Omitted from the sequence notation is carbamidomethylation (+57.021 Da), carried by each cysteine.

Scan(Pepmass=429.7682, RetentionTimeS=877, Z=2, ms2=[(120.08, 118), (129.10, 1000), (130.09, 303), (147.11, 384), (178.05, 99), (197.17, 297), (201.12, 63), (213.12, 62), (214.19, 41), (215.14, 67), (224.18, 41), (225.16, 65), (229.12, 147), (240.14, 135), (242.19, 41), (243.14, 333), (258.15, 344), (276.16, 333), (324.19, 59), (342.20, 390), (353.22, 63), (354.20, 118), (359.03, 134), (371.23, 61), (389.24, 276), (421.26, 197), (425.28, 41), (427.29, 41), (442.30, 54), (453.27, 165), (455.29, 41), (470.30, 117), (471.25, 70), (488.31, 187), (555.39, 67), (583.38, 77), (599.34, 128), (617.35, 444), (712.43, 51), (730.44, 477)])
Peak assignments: 147.11 y1 +K, 276.16 y2 +E, 389.24 y3 +I, 488.31 y4 +V, 617.35 y5 +E, 730.44 y6 +I, 242.19 b2 +KI, 371.23 b3 +E, 470.30 b4 +V, 583.38 b5 +I, 712.43 b6 +E, 129.10 y1-H2O, 130.09 y1-NH3, 258.15 y2-H2O, 599.34 y5-H2O, 224.18 b2-H2O, 225.16 b2-NH3, 353.22 b3-H2O, 354.20 b3-NH3, 453.27 b4-NH3, 214.19 a2, 442.30 a4, 555.39 a5, 421.26 precursor-NH3++, 201.12 internal EV-CO, 215.14 internal IE-CO, 229.12 internal EV, 243.14 internal IE, 324.19 internal IEV-H2O, 342.20 internal IEV, 455.29 internal IEVI, 471.25 internal EVIE
Likeliest peptide: KIEVIEK [0.99]
Chemical formula: C39H71N9O12; Matched intensity: 87%; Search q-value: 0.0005; Neutral mass: 857.522 Da; Order not fixed by the main ion series: none

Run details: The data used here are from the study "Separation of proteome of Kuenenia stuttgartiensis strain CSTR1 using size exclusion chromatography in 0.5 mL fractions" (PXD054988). The sample was prepared from Candidatus Kuenenia stuttgartensis. Experimental condition: run type: fraction series; strain: CSTR1; material: cell extract; extract: size exclusion fraction F17 (0.5 mL); fraction: F17. The sample was digested using trypsin. Instrument = Orbitrap Fusion; fragmentation = HCD.